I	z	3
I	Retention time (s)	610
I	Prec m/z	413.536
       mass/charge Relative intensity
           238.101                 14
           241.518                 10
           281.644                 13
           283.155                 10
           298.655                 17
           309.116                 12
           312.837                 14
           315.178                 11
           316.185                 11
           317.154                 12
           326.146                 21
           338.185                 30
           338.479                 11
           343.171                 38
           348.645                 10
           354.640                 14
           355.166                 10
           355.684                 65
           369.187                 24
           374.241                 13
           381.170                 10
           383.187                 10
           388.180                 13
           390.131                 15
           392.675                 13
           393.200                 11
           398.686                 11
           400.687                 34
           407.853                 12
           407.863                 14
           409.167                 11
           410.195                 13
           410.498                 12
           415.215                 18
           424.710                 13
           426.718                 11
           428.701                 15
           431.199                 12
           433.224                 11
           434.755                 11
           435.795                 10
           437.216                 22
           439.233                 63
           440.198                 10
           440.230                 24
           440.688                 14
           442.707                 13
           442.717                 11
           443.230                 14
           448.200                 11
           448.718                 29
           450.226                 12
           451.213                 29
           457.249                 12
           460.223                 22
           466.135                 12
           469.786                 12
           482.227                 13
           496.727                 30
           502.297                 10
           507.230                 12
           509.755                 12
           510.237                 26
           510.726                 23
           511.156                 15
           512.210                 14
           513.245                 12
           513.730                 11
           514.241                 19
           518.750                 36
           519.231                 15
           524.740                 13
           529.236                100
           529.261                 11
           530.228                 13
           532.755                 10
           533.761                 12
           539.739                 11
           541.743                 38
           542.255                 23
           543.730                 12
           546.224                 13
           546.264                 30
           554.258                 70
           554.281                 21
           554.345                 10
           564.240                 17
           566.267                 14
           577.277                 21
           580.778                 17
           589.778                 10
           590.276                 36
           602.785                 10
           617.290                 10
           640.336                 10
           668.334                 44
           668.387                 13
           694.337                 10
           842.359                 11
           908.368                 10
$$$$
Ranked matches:
* (cam)-READRDTYR: toss-up, 55%
* RE(cam)ADRDTYR: long shot, 15%
Neutral mass: 1237.586 Da
Fragment annotation for the first candidate: 315.178 is a2; 326.146 is b2-NH3; 338.185 is y2; 343.171 is b2; 355.684 is y5²⁺; 400.687 is b6²⁺; 407.863 is prec-NH3³⁺; 439.233 is y3; 440.198 is y7-NH3²⁺; 448.718 is y7²⁺; 451.213 is b7²⁺; 512.210 is b4-NH3; 513.245 is y8²⁺; 529.236 is b4; 554.258 is y4

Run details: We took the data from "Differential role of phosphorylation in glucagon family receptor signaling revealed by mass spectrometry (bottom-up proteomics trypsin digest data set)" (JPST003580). The biological material was derived from Homo sapiens. Sample conditions: strain: FreeStyle 293-F; material: cells; treatment: glucagon (1-29); dose: 1 µM; time: 10 min. The sample was digested using trypsin.